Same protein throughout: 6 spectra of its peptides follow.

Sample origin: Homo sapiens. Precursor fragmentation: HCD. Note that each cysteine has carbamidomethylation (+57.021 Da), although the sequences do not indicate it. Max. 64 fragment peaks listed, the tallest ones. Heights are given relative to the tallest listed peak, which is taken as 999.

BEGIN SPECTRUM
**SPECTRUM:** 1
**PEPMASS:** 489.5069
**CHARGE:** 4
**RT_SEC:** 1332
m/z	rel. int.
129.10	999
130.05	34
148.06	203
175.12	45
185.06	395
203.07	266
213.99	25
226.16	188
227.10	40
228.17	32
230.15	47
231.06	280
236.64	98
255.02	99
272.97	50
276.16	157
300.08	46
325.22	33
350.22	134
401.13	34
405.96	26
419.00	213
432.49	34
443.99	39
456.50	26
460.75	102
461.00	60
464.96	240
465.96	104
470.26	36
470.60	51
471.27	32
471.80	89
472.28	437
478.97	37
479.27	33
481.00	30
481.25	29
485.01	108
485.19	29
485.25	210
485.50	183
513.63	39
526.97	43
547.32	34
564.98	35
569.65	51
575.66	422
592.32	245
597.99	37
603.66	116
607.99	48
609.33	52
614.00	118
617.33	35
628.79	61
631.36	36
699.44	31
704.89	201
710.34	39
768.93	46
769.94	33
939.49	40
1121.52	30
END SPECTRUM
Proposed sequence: DDSTKPKPEEEVKPVKE
Match confidence: high, 99%
Other possibilities: none in contention
What each peak is:
- y1+, 148.06
- y2+, 276.16
- y4+, 472.28
- y4++, 236.64
- y6+, 699.44
- y6++, 350.22
- y8++, 479.27
- y10++, 592.32
- y12++, 704.89
- y15+++, 575.66
- y16+++, 614.00
- y16++++, 460.75
- b2+, 231.06
- b11++, 628.79
- y1-H2O+, 130.05
- b3-H2O+, 300.08
- b4-H2O+, 401.13
- a2+, 203.07
- precursor-H2O++++, 485.01
- precursor-NH3++++, 485.25
- int. KP, 226.16
- int. PE, 227.10
- int. VK, 228.17
- int. TK, 230.15
- int. VKP, 325.22
- int. PKPEEE, 710.34
- y16++++ isotope, 461.00
- precursor-NH3++++ isotope, 485.50

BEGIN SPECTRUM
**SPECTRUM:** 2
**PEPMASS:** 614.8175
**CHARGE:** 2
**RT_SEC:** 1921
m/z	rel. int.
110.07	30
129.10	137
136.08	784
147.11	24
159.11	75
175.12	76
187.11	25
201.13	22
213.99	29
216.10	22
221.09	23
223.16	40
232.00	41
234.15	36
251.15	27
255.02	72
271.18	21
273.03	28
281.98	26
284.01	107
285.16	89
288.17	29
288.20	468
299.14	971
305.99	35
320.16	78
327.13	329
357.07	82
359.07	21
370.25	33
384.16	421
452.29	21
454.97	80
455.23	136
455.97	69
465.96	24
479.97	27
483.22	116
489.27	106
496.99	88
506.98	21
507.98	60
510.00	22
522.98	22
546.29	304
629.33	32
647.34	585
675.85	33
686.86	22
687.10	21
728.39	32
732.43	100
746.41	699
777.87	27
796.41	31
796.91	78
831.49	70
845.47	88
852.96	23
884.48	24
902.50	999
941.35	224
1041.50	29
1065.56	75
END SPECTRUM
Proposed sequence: YYGVVTGPSASK
Match confidence: high, 99%
Other possibilities: none in contention
What each peak is:
- y1+, 147.11
- y2+, 234.15
- y5+, 489.27
- y6+, 546.29
- y7+, 647.34
- y8+, 746.41
- y9+, 845.47
- y10+, 902.50
- y11+, 1065.56
- b2+, 327.13
- b3+, 384.16
- b4+, 483.22
- y1-H2O+, 129.10
- y7-H2O+, 629.33
- y8-H2O+, 728.39
- y10-H2O+, 884.48
- a2+, 299.14
- a4+, 455.23
- int. VT, 201.13
- int. YG, 221.09
- int. YGV, 320.16
- imm Y, 136.08

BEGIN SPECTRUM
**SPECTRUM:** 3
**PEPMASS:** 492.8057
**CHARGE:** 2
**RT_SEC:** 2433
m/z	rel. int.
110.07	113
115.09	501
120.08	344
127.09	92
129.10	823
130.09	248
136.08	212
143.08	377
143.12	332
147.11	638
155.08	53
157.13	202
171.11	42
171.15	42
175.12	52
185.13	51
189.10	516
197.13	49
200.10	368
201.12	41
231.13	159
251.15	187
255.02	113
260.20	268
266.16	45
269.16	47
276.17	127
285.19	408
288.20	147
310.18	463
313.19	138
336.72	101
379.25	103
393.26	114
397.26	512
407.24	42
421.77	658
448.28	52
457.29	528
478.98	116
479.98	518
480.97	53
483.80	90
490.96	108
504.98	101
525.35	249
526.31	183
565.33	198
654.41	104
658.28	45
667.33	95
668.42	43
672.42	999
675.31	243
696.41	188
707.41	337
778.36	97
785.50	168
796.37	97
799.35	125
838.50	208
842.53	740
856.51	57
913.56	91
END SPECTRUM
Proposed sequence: AAGIFKHLK
Match confidence: high, 99%
Other possibilities: none in contention
What each peak is:
- y1+, 147.11
- y2+, 260.20
- y3+, 397.26
- y4+, 525.35
- y5+, 672.42
- y5++, 336.72
- y6+, 785.50
- y6++, 393.26
- y7+, 842.53
- y7++, 421.77
- y8+, 913.56
- y8++, 457.29
- b2+, 143.08
- b3+, 200.10
- b4+, 313.19
- b8+, 838.50
- y1-H2O+, 129.10
- y1-NH3+, 130.09
- y3-H2O+, 379.25
- b7-H2O+, 707.41
- a2+, 115.09
- a4+, 285.19
- precursor-H2O++, 483.80
- int. GI-CO, 143.12
- int. GI, 171.11
- int. HL, 251.15
- int. KH, 266.16
- int. FK, 276.17
- imm H, 110.07
- imm F, 120.08

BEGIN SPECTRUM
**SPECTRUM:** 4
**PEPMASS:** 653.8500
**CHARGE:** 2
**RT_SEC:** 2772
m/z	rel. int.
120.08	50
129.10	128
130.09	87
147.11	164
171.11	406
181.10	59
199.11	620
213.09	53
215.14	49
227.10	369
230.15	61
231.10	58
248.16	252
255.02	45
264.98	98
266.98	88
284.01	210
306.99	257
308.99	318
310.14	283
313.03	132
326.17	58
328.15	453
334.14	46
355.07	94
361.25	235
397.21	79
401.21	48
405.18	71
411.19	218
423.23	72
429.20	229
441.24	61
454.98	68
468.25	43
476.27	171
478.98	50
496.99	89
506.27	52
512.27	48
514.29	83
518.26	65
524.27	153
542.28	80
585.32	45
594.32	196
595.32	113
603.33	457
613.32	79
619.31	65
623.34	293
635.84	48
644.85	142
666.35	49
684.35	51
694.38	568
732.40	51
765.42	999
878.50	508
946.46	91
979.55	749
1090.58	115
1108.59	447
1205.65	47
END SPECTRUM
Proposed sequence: TPETLAAFDLTK
Match confidence: high, 99%
Other possibilities: none in contention
What each peak is:
- y1+, 147.11
- y2+, 248.16
- y3+, 361.25
- y4+, 476.27
- y5+, 623.34
- y6+, 694.38
- y7+, 765.42
- y8+, 878.50
- y9+, 979.55
- y10+, 1108.59
- y11+, 1205.65
- y11++, 603.33
- b2+, 199.11
- b3+, 328.15
- b4+, 429.20
- b5+, 542.28
- b6+, 613.32
- b7+, 684.35
- b9+, 946.46
- y1-H2O+, 129.10
- y1-NH3+, 130.09
- y2-H2O+, 230.15
- y10-H2O+, 1090.58
- y11-H2O++, 594.32
- b2-H2O+, 181.10
- b3-H2O+, 310.14
- b4-H2O+, 411.19
- b5-H2O+, 524.27
- b6-H2O+, 595.32
- b7-H2O+, 666.35
- a2+, 171.11
- a4+, 401.21
- a5+, 514.29
- a6+, 585.32
- precursor-H2O++, 644.85
- int. ET-H2O, 213.09
- int. TL, 215.14
- int. PE, 227.10
- int. ET, 231.10
- int. AFD, 334.14
- int. AAFD, 405.18
- int. PETL, 441.24
- int. PETLA, 512.27
- imm F, 120.08

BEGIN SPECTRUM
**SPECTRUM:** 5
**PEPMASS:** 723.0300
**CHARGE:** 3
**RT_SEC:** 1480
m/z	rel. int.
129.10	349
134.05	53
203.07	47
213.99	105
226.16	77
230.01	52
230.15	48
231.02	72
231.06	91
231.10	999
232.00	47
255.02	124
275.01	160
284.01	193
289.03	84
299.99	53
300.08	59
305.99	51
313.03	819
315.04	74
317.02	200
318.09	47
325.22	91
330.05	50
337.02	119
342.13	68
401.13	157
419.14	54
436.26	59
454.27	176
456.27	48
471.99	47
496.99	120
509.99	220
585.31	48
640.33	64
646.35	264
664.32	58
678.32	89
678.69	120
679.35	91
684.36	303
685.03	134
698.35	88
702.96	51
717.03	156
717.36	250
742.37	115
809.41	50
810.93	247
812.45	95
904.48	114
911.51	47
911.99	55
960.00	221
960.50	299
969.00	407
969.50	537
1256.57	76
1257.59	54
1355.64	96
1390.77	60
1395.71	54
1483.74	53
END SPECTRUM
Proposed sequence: DDSTKPKPEEEVKPVKEPD
Match confidence: high, 99%
Other possibilities: none in contention
What each peak is:
- y1+, 134.05
- y2+, 231.10
- y6+, 684.36
- y7+, 812.45
- y8++, 456.27
- y10++, 585.31
- y12+, 1395.71
- y12++, 698.35
- y14++, 810.93
- y17+++, 646.35
- b2+, 231.06
- b3+, 318.09
- b4+, 419.14
- b11+, 1256.57
- b12+, 1355.64
- b12++, 678.32
- b13+, 1483.74
- b13++, 742.37
- b16++, 904.48
- b17++, 969.00
- y3-H2O+, 342.13
- b3-H2O+, 300.08
- b4-H2O+, 401.13
- b17-H2O++, 960.00
- b17-NH3++, 960.50
- a2+, 203.07
- precursor-H2O+++, 717.03
- precursor-NH3+++, 717.36
- int. KP, 226.16
- int. TK, 230.15
- int. VKP, 325.22
- int. EVKP, 454.27
- b17++ isotope, 969.50

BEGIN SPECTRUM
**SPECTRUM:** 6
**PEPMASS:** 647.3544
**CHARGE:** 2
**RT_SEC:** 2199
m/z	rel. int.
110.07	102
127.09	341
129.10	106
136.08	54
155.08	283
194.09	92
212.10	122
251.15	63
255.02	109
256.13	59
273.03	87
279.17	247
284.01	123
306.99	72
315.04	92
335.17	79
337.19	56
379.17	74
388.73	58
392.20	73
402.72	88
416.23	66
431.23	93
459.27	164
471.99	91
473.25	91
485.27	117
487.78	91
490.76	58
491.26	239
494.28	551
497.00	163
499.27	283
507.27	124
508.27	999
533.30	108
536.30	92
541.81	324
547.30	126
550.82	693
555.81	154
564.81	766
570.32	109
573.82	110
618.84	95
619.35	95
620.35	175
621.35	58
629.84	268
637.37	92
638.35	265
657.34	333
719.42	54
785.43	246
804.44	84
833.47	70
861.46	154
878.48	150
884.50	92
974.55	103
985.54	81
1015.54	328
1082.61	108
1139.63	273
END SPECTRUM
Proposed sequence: GPGPTVKPSGHLF
Match confidence: high, 99%
Other possibilities: none in contention
What each peak is:
- y2+, 279.17
- y3+, 416.23
- y4+, 473.25
- y6+, 657.34
- y7+, 785.43
- y8+, 884.50
- y10+, 1082.61
- y10++, 541.81
- y11+, 1139.63
- y11++, 570.32
- y12++, 618.84
- b2+, 155.08
- b3+, 212.10
- b7+, 637.37
- b10+, 878.48
- b11+, 1015.54
- b11++, 508.27
- b12++, 564.81
- b3-H2O+, 194.09
- b5-H2O+, 392.20
- b6-H2O+, 491.26
- b10-NH3++, 431.23
- b11-H2O++, 499.27
- b12-H2O++, 555.81
- a2+, 127.09
- precursor-H2O++, 638.35
- int. HL, 251.15
- int. GPT, 256.13
- int. PSGH, 379.17
- imm H, 110.07
- y12++ isotope, 619.35

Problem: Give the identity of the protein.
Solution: BRO1 domain-containing protein BROX (BROX, Q5VW32).

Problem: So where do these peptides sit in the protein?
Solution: YYGVVTGPSASK (20-31), AAGIFKHLK (150-158), GPGPTVKPSGHLF (296-308), TPETLAAFDLTK (366-377), DDSTKPKPEEEVKPVKE (381-397), DDSTKPKPEEEVKPVKEPD (381-399).

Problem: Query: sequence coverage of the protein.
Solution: They cover 65 of 411 residues (16%).